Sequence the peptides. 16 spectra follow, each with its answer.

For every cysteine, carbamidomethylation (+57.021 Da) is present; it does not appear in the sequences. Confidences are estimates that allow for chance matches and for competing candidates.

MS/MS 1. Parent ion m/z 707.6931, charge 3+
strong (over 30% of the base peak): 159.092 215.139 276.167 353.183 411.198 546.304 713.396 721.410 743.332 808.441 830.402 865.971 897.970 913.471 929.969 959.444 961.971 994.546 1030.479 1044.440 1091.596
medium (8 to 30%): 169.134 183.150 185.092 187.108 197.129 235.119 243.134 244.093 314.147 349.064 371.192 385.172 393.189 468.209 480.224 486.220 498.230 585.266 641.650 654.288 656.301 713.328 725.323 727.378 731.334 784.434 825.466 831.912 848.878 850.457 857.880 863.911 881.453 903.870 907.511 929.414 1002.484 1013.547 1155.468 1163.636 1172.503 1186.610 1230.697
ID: DGREVSSVEAPSVSPARHQL
Conf.: 0.90
Elemental formula: C88H145N29O32
Source protein: Low-density lipoprotein receptor-related protein 12 (Lrp12, Q8BUJ9)
Matched peaks: y2-NH3 at 243.134, int PSVS at 371.192, int EAPS at 385.172, b9 2+ at 480.224, y10 2+ at 546.304, b7-H2O at 713.328, y6 at 721.410, b7 at 731.334, y7 at 808.441, b8 at 830.402, y8 at 907.511, b9 at 959.444, y9 at 994.546, a10 at 1002.484, b10 at 1030.479, y10 at 1091.596

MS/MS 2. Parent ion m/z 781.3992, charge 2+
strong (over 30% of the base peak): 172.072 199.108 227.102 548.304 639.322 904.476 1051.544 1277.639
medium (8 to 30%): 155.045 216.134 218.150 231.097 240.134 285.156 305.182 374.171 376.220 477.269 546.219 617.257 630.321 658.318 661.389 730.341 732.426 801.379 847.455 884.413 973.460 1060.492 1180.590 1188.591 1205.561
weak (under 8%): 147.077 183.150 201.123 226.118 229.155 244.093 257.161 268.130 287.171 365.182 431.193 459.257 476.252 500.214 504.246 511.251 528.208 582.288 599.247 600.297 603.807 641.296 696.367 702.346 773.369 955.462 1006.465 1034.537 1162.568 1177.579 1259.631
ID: GNLPEFGDAIATASKA
Conf.: 0.99
Elemental formula: C68H108N18O24
Source protein: Talin-1 (Tln1, P26039)
Matched peaks: b2-NH3 at 155.045, b2 at 172.072, int PE-CO at 199.108, y2-NH3 at 201.123, int SK at 216.134, y2 at 218.150, int PE at 227.102, int GDA at 244.093, a3 at 257.161, b3-NH3 at 268.130, b3 at 285.156, y3-H2O at 287.171, y3 at 305.182, b4-NH3 at 365.182, int PEF at 374.171, y4 at 376.220, int PEFG at 431.193, y5-H2O at 459.257, y5 at 477.269, b5 at 511.251, int PEFGD at 546.219, y6 at 548.304, y12-NH3 2+ at 582.288, int PEFGDA at 617.257, y13-H2O 2+ at 630.321, y13 2+ at 639.322, b6-NH3 at 641.296, b6 at 658.318, y7 at 661.389, y8 at 732.426, y9 at 847.455, y10 at 904.476, y11 at 1051.544, y12-H2O at 1162.568, y12 at 1180.590, y13-H2O at 1259.631, y13 at 1277.639

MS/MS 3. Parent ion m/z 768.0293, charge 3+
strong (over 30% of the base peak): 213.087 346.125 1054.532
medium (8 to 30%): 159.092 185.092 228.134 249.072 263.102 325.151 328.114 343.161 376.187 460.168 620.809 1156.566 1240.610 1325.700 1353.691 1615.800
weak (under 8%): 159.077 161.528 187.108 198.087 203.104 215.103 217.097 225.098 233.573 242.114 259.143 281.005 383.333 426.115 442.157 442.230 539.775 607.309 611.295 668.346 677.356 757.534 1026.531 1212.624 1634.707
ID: TGTTVYRQFWIFDVQNPDD
Conf.: 0.90
Elemental formula: C105H148N26O33
Source protein: Platelet glycoprotein 4 (Cd36, Q08857)
Matched peaks: b2 at 159.077, imm W at 159.092, int PD-CO at 185.092, int DV-CO at 187.108, int TT at 203.104, int PD at 213.087, int DV at 215.103, int VQ at 228.134, b3-H2O at 242.114, y2 at 249.072, int FD at 263.102, y3-H2O at 328.114, b4-H2O at 343.161, y3 at 346.125, int IFD at 376.187, y4-H2O at 442.157, b5-H2O at 442.230, y4 at 460.168, b10 2+ at 620.809, b11-H2O 2+ at 668.346, b11 2+ at 677.356, a9 at 1026.531, b9 at 1054.532, a10 at 1212.624, b10 at 1240.610, a11 at 1325.700, b11 at 1353.691, b13 at 1615.800

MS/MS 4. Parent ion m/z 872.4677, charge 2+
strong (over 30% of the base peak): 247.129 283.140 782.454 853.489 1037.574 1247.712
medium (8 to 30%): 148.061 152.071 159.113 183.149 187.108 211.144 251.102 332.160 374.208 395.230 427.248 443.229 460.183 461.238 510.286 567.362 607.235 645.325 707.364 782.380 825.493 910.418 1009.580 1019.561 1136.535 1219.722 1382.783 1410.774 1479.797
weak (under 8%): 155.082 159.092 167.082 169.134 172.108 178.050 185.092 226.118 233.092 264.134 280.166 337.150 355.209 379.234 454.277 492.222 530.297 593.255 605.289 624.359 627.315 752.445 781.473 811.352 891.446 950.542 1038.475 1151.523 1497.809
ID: TPRVLSQAPSPLYSVE
Conf.: 0.99
Elemental formula: C78H126N20O25
Source protein: Lysosomal alpha-glucosidase (Gaa, P70699)
Matched peaks: y1 at 148.061, int SV-CO at 159.113, int PS-H2O at 167.082, int PL-CO at 183.149, int PS at 185.092, int SV at 187.108, int PL at 211.144, int YS-H2O at 233.092, y2 at 247.129, int YS at 251.102, b3 at 355.209, int PLY at 374.208, int PSPL at 395.230, b8 2+ at 427.248, b4 at 454.277, int SPLY at 461.238, b10-H2O 2+ at 510.286, b5 at 567.362, b12 2+ at 624.359, int PSPLYS at 645.325, y6 at 707.364, b7 at 782.454, a8 at 825.493, b8 at 853.489, y8 at 891.446, b9 at 950.542, a10 at 1009.580, b10-H2O at 1019.561, b10 at 1037.574, a12 at 1219.722, b12 at 1247.712, a13 at 1382.783, b13 at 1410.774, b14-H2O at 1479.797, b14 at 1497.809

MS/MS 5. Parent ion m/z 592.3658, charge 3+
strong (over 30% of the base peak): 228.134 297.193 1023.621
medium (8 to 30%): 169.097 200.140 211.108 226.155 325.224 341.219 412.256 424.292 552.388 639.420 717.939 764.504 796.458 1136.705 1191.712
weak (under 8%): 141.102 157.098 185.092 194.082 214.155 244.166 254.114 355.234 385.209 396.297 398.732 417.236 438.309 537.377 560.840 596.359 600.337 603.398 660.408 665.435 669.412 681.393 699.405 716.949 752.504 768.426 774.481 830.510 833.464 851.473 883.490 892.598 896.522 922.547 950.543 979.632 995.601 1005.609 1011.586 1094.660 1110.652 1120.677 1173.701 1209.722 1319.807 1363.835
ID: VQIPKVVKSPSSLPAKP
Conf.: 0.99
Elemental formula: C82H143N21O22
Source protein: SLAM family member 7 (Slamf7, Q8BHK6)
Matched peaks: int PA-CO at 141.102, int SP-CO at 157.098, int PA at 169.097, int SP at 185.092, a2 at 200.140, b2-NH3 at 211.108, y2-H2O at 226.155, b2 at 228.134, y2 at 244.166, y3-H2O at 297.193, int PKV at 325.224, b3 at 341.219, int PSSL at 385.209, y8 2+ at 398.732, y4 at 412.256, int PKVV at 424.292, int IPKV at 438.309, int PKVVK at 552.388, y12-H2O 2+ at 596.359, int PKVVKS at 639.420, y13-H2O 2+ at 660.408, b6 at 665.435, y13 2+ at 669.412, y7-H2O at 681.393, y7 at 699.405, y14 2+ at 717.939, b7 at 764.504, y15 2+ at 774.481, y8 at 796.458, b16 2+ at 830.510, y9 at 883.490, b8 at 892.598, b9 at 979.632, y10 at 1011.586, y11 at 1110.652, y12-H2O at 1191.712, y12 at 1209.722, y13-H2O at 1319.807, b13 at 1363.835

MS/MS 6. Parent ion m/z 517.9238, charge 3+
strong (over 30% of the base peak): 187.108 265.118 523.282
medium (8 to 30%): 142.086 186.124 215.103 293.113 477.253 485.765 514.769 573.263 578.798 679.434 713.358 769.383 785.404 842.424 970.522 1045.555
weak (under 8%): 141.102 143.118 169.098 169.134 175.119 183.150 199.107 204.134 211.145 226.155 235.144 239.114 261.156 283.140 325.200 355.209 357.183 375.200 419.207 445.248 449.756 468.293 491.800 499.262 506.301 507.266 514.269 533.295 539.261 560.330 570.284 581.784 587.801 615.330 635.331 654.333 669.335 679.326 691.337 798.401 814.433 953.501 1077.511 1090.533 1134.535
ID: DVYEPARAQFNGKG
Conf.: 0.90
Elemental formula: C68H102N20O22
Source protein: ADP-ribosylhydrolase ARH3 (Adprs, Q8CG72)
Matched peaks: int PA-CO at 141.102, int PA at 169.098, y2-H2O at 186.124, a2 at 187.108, y2 at 204.134, b2 at 215.103, y3 at 261.156, int YE-CO at 265.118, int YE at 293.113, int PAR at 325.200, y4 at 375.200, y10-NH3 2+ at 514.769, y10 2+ at 523.282, y11-H2O 2+ at 578.798, y11 2+ at 587.801, y12 2+ at 669.335, y10 at 1045.555

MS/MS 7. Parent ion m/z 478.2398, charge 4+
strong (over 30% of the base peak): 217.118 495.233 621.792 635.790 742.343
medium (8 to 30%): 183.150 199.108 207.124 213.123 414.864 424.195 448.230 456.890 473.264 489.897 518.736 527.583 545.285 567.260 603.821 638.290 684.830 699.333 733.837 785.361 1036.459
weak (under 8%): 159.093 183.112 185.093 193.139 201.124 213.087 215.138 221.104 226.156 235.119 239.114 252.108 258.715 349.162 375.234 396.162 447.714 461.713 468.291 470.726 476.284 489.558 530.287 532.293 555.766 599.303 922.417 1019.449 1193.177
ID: DGNHTLFHNPHVNPLPT
Conf.: 0.99
Elemental formula: C85H124N26O25
Matched peaks: y2-H2O at 199.108, int PH-CO at 207.124, int TL at 215.138, y2 at 217.118, int HT-H2O at 221.104, int PH at 235.119, int HT at 239.114, int NH at 252.108, int HNP at 349.162, b11 3+ at 424.195, int NPHV at 448.230, b8 2+ at 461.713, b13 3+ at 495.233, b9 2+ at 518.736, b14 3+ at 527.583, int PHVNP at 545.285, b10 2+ at 567.260, b11 2+ at 635.790, b6 at 638.290, b13-NH3 2+ at 733.837, b13 2+ at 742.343, b7 at 785.361, b8 at 922.417, b9 at 1036.459

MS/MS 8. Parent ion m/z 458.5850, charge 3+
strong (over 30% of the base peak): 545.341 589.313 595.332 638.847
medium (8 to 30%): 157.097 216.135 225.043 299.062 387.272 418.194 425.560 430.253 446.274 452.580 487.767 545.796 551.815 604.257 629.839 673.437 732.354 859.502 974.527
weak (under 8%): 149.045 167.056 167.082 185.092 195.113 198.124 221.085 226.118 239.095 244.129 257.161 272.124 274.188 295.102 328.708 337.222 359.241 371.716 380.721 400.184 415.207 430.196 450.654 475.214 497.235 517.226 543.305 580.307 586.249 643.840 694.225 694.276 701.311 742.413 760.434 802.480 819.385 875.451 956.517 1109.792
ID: PSSKDGEKSAIRV
Conf.: 0.99
Elemental formula: C57H100N18O21
Source protein: GDP-fucose transporter 1 (Slc35c1, Q8BLX4)
Matched peaks: a2 at 157.097, b2-H2O at 167.082, b2 at 185.092, int SK-H2O at 198.124, int SK at 216.135, a3 at 244.129, y2-NH3 at 257.161, b3 at 272.124, y2 at 274.188, y6-NH3 2+ at 328.708, y6 2+ at 337.222, y3 at 387.272, b8 2+ at 415.207, int SSKD at 418.194, int KDGE at 430.196, y8 2+ at 430.253, parent-H2O 3+ at 452.580, y9 2+ at 487.767, b5-H2O at 497.235, y10-NH3 2+ at 543.305, y5 at 545.341, y10 2+ at 551.815, y11 2+ at 595.332, y12-H2O 2+ at 629.839, y12 2+ at 638.847, y6 at 673.437, b7 at 701.311, y7 at 802.480, y8 at 859.502, y9-H2O at 956.517, y9 at 974.527

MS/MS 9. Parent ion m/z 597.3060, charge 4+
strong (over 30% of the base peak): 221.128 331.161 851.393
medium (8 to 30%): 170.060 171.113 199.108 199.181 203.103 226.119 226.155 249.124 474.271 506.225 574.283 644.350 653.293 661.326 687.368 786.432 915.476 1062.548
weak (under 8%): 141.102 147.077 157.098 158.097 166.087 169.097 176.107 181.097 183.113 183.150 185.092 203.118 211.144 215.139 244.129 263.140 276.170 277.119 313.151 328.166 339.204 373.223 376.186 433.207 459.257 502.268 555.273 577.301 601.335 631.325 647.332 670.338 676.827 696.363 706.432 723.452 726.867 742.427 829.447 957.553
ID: TFPTFKFDDPKFEVIDKPQS
Conf.: 0.99
Elemental formula: C113H164N24O33
Source protein: ATP synthase peripheral stalk subunit F6, mitochondrial (Atp5pf, P97450)
Matched peaks: int PT-CO at 171.113, int PT-H2O at 181.097, int PT at 199.108, a2 at 221.128, int PQ at 226.119, int PK at 226.155, int DK at 244.129, b2 at 249.124, int FK at 276.170, int FE at 277.119, y3-H2O at 313.151, b3-H2O at 328.166, y3 at 331.161, int PKF at 373.223, int FEV at 376.186, y4 at 459.257, int PTFK at 474.271, int PKFE at 502.268, int KFDD at 506.225, y5 at 574.283, int PKFEV at 601.335, y11 2+ at 644.350, y16 3+ at 647.332, y6-NH3 at 670.338, y6 at 687.368, y7 at 786.432, y8 at 915.476, y9 at 1062.548

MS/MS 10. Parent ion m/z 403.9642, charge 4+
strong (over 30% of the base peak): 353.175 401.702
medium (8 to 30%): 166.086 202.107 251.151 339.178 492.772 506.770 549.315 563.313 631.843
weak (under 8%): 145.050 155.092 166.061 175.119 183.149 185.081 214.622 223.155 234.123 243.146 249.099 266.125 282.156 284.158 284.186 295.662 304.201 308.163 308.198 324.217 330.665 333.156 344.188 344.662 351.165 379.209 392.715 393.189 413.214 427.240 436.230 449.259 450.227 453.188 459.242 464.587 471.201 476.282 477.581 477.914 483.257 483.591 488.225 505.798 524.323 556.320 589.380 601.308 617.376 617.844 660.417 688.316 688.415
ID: DRRYNPPIIHQGF
Conf.: 0.99
Elemental formula: C73H109N23O19
Source protein: C-C motif chemokine 6 (Ccl6, P27784)
Matched peaks: y1 at 166.086, b3 2+ at 214.622, int IH-CO at 223.155, int IH at 251.151, int HQ at 266.125, int PPI at 308.198, y3-H2O at 333.156, b5-NH3 2+ at 344.662, y3 at 351.165, b5 2+ at 353.175, int IHQ at 379.209, b6-NH3 2+ at 393.189, b6 2+ at 401.702, int IHQG at 436.230, b7 2+ at 450.227, y4-NH3 at 471.201, b12 3+ at 483.257, y4 at 488.225, b8 2+ at 506.770, b9 2+ at 563.313, y5 at 601.308, b10 2+ at 631.843, b5-NH3 at 688.316

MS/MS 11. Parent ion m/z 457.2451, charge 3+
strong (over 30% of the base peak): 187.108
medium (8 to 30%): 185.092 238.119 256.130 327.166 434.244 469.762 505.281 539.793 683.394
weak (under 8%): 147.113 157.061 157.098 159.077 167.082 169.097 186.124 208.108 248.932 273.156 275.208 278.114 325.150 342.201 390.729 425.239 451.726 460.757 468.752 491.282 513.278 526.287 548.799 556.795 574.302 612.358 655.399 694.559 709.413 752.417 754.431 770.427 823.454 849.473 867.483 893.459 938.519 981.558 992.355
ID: GKQRAAAPSAASSPA
Conf.: 0.99
Elemental formula: C56H96N20O20
Source protein: Golgb1 protein (Golgb1, B2RWW2)
Matched peaks: int PS-CO at 157.098, int SA at 159.077, int PS-H2O at 167.082, b2-NH3 at 169.097, int PS at 185.092, b2 at 186.124, y2 at 187.108, y3-H2O at 256.130, int AAPS at 327.166, b7 2+ at 342.201, b8 2+ at 390.729, b9-H2O 2+ at 425.239, b9 2+ at 434.244, b10-H2O 2+ at 460.757, b10 2+ at 469.762, b11 2+ at 505.281, b12-H2O 2+ at 539.793, b12 2+ at 548.799, b6 at 612.358, a7 at 655.399, b7 at 683.394, b9-H2O at 849.473, b9 at 867.483, b10 at 938.519

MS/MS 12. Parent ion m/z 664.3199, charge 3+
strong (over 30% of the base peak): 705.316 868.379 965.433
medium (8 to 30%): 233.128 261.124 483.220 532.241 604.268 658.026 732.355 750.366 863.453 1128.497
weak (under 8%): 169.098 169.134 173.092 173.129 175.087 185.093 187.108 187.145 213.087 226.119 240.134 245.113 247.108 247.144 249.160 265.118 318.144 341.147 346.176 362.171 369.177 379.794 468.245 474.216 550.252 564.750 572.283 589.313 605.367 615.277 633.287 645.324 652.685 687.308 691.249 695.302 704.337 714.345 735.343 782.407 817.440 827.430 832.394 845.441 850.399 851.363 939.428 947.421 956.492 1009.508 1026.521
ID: EEKYTVIYPYTARDQD
Conf.: 0.90
Elemental formula: C89H131N21O31
Source protein: SH3 and PX domain-containing protein 2B (Sh3pxd2b, A2AAY5)
Matched peaks: int TA at 173.092, b3-H2O 2+ at 185.093, int YP-CO at 233.128, int YT-H2O at 247.108, int YP at 261.124, int YT at 265.118, int PYT at 362.171, b3-H2O at 369.177, y8-H2O 2+ at 474.216, y8 2+ at 483.220, b4-H2O at 532.241, b4 at 550.252, y9 2+ at 564.750, int PYTAR at 589.313, y5 at 604.268, b5-H2O at 633.287, y6-H2O at 687.308, int PYTARD at 704.337, y6 at 705.316, b6-H2O at 732.355, b6 at 750.366, b7-H2O at 845.441, b7 at 863.453, y7 at 868.379, y8-H2O at 947.421, y8 at 965.433, b8 at 1026.521, y9 at 1128.497

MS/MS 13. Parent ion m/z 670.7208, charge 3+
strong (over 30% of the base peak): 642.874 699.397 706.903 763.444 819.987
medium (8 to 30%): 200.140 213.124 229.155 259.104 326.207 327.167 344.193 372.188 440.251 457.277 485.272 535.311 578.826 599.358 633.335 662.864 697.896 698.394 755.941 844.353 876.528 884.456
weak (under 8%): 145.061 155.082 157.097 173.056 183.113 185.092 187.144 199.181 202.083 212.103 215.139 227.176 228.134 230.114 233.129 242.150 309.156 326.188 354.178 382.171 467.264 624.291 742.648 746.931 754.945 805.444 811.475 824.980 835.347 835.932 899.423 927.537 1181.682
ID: GSNLLLQSPGVLTAARERK
Conf.: 0.90
Elemental formula: C86H152N28O27
Source protein: Protein EVI2A (Evi2a, P20934)
Matched peaks: b2 at 145.061, int PG at 155.082, int GV at 157.097, int SP at 185.092, int LT-CO at 187.144, int LL-CO at 199.181, int NL-CO at 200.140, int SN at 202.083, int LT at 215.139, int LL at 227.176, int NL at 228.134, int LQ at 242.150, b3 at 259.104, a4 at 344.193, b4-H2O at 354.178, b4 at 372.188, a5 at 457.277, b5-H2O at 467.264, b5 at 485.272, y11 2+ at 599.358, y12 2+ at 642.874, y13-H2O 2+ at 697.896, y13-NH3 2+ at 698.394, y13 2+ at 706.903, y14 2+ at 763.444, y15-NH3 2+ at 811.475, y15 2+ at 819.987, y16 2+ at 876.528, y8-NH3 at 927.537

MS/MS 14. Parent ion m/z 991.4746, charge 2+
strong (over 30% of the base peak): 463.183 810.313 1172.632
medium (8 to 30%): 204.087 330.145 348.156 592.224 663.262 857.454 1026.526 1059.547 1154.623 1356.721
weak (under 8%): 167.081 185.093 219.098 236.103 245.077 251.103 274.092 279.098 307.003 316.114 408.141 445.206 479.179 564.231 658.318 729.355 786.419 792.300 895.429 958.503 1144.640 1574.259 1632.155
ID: KPPSYNVATTLPSYDEAE
Conf.: 0.90
Elemental formula: C88H132N20O32
Source protein: NEDD4 family-interacting protein 1 (Ndfip1, Q8R0W6)
Matched peaks: int PS-H2O at 167.081, int PS at 185.093, y2 at 219.098, int DE at 245.077, int SY at 251.103, int YD at 279.098, int DEA at 316.114, int PSY-H2O at 330.145, int PSY at 348.156, int YDE at 408.141, int PPSY at 445.206, int PSYD at 463.183, int YDEA at 479.179, int PSYDE at 592.224, int PPSYNV at 658.318, int PSYDEA at 663.262, b7 at 786.419, y7-H2O at 792.300, y7 at 810.313, b8 at 857.454, b9 at 958.503, b10 at 1059.547, a11 at 1144.640, b11-H2O at 1154.623, b11 at 1172.632, b13 at 1356.721

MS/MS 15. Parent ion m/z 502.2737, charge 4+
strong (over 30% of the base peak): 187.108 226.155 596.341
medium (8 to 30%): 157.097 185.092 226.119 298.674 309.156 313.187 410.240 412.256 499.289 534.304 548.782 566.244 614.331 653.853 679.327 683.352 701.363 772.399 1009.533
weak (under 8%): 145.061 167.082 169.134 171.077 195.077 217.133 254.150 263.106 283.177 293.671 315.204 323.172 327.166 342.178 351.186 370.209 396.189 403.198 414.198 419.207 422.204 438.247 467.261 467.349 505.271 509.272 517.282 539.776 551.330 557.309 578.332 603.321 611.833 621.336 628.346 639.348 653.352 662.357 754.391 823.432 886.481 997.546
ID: SGPKPFSAPKPQTSPSPKPA
Conf.: 0.99
Elemental formula: C91H144N24O27
Source protein: Adenylyl cyclase-associated protein 1 (Cap1, P40124)
Matched peaks: b2 at 145.061, int SP-CO at 157.097, int SP-H2O at 167.082, int SP at 185.092, y2 at 187.108, int PQ at 226.119, int PK at 226.155, int GPK at 283.177, y6 2+ at 298.674, int PQT-H2O at 309.156, int SPK at 313.187, y3 at 315.204, int PQT at 327.166, b7-H2O 2+ at 342.178, b7 2+ at 351.186, b4 at 370.209, int PFSA at 403.198, int PSPK at 410.240, y4 at 412.256, int PQTS at 414.198, b5 at 467.261, y5 at 499.289, y10 2+ at 505.271, int PKPFS at 557.309, y6-H2O at 578.332, y6 at 596.341, b12-NH3 2+ at 603.321, b12 2+ at 611.833, b6 at 614.331, int PKPFSA at 628.346, int PKPQTS at 639.348, b13 2+ at 662.357, b7-H2O at 683.352, b7 at 701.363, b8 at 772.399, b10 at 997.546, y10 at 1009.533

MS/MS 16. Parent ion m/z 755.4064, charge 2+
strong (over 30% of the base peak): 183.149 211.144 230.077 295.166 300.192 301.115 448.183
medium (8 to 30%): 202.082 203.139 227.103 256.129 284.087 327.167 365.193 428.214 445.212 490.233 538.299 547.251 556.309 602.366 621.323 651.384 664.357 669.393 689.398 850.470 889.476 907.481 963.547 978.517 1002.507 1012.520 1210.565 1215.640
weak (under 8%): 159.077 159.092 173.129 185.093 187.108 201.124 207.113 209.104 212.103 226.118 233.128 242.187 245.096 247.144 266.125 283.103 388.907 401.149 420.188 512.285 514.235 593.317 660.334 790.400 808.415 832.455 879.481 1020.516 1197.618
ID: NDAFVLKTPSAAYL
Conf.: 0.90
Elemental formula: C70H108N16O21
Matched peaks: int SA at 159.077, int PS at 185.093, a2 at 202.082, b2 at 230.077, int LK at 242.187, int FV at 247.144, int PSA at 256.129, b3-H2O at 283.103, b3-NH3 at 284.087, y2 at 295.166, b3 at 301.115, int PSAA at 327.167, a4 at 420.188, b4 at 448.183, int PSAAY at 490.233, b5 at 547.251, y6 at 621.323, b6 at 660.334, y8-H2O at 832.455, y8 at 850.470, b8 at 889.476, y9 at 963.547, b12-H2O at 1197.618, b12 at 1215.640

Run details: Protease treatment was omitted before the peptides were measured. For these measurements the instrument was Q Exactive.